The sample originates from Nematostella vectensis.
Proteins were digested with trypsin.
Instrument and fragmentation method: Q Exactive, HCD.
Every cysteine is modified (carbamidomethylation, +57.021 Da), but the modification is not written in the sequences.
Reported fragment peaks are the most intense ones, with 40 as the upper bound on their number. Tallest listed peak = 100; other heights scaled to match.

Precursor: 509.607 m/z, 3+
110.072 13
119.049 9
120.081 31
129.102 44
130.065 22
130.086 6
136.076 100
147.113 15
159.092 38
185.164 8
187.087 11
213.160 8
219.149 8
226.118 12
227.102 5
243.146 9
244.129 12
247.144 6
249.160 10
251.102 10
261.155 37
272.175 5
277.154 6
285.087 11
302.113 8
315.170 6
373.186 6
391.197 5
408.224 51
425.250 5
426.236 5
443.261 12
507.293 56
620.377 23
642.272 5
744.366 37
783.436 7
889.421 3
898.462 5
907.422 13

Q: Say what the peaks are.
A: 147.113 -> y1 +K, 261.155 -> y2 +N, 408.224 -> y3 +F, 507.293 -> y4 +V, 620.377 -> y5 +L, 783.436 -> y6 +Y, 898.462 -> y7 +D, 243.146 -> b2 +KN, 443.261 -> b4 +SI, 315.170 -> b5++ +W, 744.366 -> b6 +D, 907.422 -> b7 +Y, 129.102 -> y1-H2O, 130.086 -> y1-NH3, 244.129 -> y2-NH3, 391.197 -> y3-NH3, 226.118 -> b2-NH3, 425.250 -> b4-H2O, 426.236 -> b4-NH3, 889.421 -> b7-H2O, 185.164 -> int LV-CO, 213.160 -> int LV, 219.149 -> int VF-CO, 247.144 -> int VF, 249.160 -> int YL-CO, 277.154 -> int YL, 302.113 -> int WD, 120.081 -> immonium F, 136.076 -> immonium Y, 159.092 -> immonium W

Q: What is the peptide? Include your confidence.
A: KNSIWDYLVFNK - confident

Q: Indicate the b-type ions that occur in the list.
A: b2, b4, b5, b6 and b7.

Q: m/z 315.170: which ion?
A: m/z 315.170, ion b5++, the first 5 residues (KNSIW), charge 2+.

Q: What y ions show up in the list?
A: y1, y2, y3, y4, y5, y6 and y7.